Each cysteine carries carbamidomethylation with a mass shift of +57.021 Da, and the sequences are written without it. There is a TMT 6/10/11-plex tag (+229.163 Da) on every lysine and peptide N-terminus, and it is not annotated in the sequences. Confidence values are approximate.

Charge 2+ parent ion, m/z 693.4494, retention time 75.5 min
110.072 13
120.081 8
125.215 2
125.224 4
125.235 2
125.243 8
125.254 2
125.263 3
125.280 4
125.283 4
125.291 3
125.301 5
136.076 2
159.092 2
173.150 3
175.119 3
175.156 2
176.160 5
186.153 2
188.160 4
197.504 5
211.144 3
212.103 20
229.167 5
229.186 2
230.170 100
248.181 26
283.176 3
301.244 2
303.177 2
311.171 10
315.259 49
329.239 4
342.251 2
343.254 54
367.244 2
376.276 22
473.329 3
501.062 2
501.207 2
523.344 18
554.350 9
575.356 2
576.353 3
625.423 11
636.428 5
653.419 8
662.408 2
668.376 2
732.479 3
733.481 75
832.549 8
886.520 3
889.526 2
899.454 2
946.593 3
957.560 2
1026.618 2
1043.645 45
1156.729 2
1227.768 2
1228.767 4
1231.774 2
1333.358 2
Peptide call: IPNVPLFK (confidence 99%)
PTMs: only the fixed ones
Molecular formula: C62[13C]8H114N12[15N]2O14
Share of listed intensity explained: 74%
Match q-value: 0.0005
Protein: Myeloid-specific peroxidase (LOC115542730, A0A8C5F5J6)
Observed mass: 1384.884 Da
Residues whose order the peaks leave open: none
Fragment assignments: 120.081 -> immonium F, 211.144 -> internal PL, 212.103 -> internal PN, 230.170 -> cleaved tag, 311.171 -> internal PNV, 315.259 -> a1, 343.254 -> b1, 367.244 -> y4(2+), 376.276 -> y1, 523.344 -> y2, 554.350 -> b3, 625.423 -> a4, 636.428 -> y3, 653.419 -> b4, 668.376 -> internal PNVPLF, 733.481 -> y4, 832.549 -> y5, 946.593 -> y6, 1026.618 -> y7-NH3, 1043.645 -> y7

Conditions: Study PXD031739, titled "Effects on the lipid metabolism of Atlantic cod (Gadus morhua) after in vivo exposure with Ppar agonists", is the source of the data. Organism of origin: Gadus morhua. Juvenile male Atlantic cod were injected with the Ppar agonists WY-14,643 or GW501516 at low and high dose, or with solvent control. Liver proteomics with TMT 10-plex labelling was used to study effects on lipid metabolism. Experimental condition: material: liver. Digestion was done with trypsin. Fragmentation by HCD; spectra measured on Q Exactive.